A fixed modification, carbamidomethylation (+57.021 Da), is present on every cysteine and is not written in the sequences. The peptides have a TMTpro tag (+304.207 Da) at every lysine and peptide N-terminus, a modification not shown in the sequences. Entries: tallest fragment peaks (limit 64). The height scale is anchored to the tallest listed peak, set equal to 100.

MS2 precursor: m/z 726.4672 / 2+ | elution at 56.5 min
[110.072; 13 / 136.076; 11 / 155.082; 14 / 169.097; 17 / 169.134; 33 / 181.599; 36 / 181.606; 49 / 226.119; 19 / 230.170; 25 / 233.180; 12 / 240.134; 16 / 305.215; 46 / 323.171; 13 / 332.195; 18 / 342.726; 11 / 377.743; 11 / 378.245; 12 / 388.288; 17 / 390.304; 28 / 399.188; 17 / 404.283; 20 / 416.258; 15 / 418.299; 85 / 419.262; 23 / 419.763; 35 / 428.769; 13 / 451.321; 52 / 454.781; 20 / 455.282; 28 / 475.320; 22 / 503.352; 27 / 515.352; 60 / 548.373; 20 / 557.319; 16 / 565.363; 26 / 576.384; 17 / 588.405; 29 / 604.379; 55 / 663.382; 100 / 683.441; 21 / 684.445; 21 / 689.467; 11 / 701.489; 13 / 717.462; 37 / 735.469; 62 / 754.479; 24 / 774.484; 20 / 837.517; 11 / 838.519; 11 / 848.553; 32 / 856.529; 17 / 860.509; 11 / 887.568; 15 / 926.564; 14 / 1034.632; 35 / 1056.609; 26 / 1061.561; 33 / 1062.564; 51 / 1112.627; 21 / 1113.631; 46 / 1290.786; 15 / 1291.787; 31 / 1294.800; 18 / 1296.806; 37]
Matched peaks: 305.215 = tag ion, 390.304 = a1, 418.299 = b1, 451.321 = y1, 565.363 = y2, 576.384 = a2, 604.379 = b2, 689.467 = a3, 717.462 = b3, 735.469 = y4, 774.484 = b4, 848.553 = y5, 887.568 = b5, 1034.632 = y6
Peptide candidates: {"LWIGLNK": "99%"}
Modified residues: only the fixed ones
Elemental formula: C57[13C]14H116N12[15N]4O15
Theoretical neutral mass: 1450.9157 Da
Explained intensity: 30%
Bond coverage: 6 of 6
Taxon: Mus musculus
Observed mass: 1450.920 Da
Cleavage: one end was not made by the enzyme
Order taken from the database: none

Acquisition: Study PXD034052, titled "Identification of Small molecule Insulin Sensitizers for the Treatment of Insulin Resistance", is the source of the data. Organism: Mus musculus. Sample conditions: multiplex: pooled TMTpro-16plex channels of mixed experimental conditions. The protein sample was treated with trypsin for digestion. Tandem mass spectra were obtained on Orbitrap Eclipse by means of HCD fragmentation.